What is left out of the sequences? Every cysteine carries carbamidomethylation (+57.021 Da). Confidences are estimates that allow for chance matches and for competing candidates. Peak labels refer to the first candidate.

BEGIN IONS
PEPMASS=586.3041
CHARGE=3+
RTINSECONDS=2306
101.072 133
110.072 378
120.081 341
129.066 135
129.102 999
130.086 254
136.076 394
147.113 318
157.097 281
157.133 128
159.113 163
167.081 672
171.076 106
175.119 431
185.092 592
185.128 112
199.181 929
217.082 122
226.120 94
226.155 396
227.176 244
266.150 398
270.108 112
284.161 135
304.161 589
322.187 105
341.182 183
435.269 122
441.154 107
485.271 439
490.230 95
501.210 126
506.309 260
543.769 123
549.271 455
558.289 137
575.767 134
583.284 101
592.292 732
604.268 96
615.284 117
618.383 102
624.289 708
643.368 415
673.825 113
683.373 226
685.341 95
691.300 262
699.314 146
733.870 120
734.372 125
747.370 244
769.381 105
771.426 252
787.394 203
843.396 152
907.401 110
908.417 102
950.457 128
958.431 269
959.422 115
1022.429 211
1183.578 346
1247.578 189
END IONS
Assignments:
147.113,y1+
549.271,y5+
747.370,y7+
907.401,y8+
1022.429,y9+
575.767,y10++
1247.578,y11+
624.289,y11++
673.825,y12++
227.176,b2+
129.102,y1-H2O+
130.086,y1-NH3+
485.271,y5-CH4SO+
683.373,y7-CH4SO+
958.431,y9-CH4SO+
543.769,y10-CH4SO++
1183.578,y11-CH4SO+
592.292,y11-CH4SO++
615.284,y11-H2O++
199.181,a2+
266.150,PSV-H2O internal
284.161,PSV internal
341.182,PKD internal
501.210,PKDC internal
699.314,PKDCPT internal
Ranking:
1) ILPSVPKDCPTPM[+15.9949]GTK 99%
PTMs: oxidation on M13; Formula: C76H129N19O24S2; Monoisotopic mass: 1755.8899 Da; Bond coverage: 9 of 15; From protein: Prostaglandin G/H synthase 1 (PTGS1, P23219); Location: 150-165; Species: Homo sapiens; Residues whose order the peaks leave open: P3-S4, P10-T11, P12-T15

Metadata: Sample organism: Homo sapiens. Sample conditions: material: primary fibroblasts; treatment: untreated control; extract: cytoplasmic fraction; method: LC-MS/MS data-dependent, Q Exactive, label-free. Peptides were generated by digestion with trypsin. Which fragmentation method? HCD.